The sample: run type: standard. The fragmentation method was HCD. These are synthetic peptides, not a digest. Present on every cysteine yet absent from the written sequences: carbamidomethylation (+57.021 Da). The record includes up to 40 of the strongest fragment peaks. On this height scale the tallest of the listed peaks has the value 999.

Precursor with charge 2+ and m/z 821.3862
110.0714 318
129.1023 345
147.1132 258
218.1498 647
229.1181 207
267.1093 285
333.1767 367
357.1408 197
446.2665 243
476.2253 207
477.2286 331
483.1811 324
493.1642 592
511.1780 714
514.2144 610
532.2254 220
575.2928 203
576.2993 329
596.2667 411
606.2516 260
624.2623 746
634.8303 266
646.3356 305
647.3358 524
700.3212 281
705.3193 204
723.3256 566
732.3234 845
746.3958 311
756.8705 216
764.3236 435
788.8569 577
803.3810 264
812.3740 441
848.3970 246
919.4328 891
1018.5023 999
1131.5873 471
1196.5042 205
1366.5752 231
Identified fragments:
110.07: imm. H
129.10: y1-H2O
147.11: y1
218.15: y2
229.12: internal LD
267.11: internal EH
333.18: y3
446.27: y4
483.18: a4
493.16: b4-H2O
511.18: b4
596.27: a5
606.25: b5-H2O
624.26: b5
634.83: y12^2
646.34: y6
705.32: b6-H2O
723.33: b6
756.87: y14^2
812.37: parent-H2O^2
848.40: y8
919.43: y9
1018.50: y10
1131.59: y11
1196.50: b11
Likeliest peptide: EDEHLVASDAELDAK 0.99
Modified residues: none
Molecular formula: C68H108N18O29
Mass error: +3.0 ppm
Explained intensity: 65%
Residues the ladder does not order: D2-E3, S8-D9, A10-E11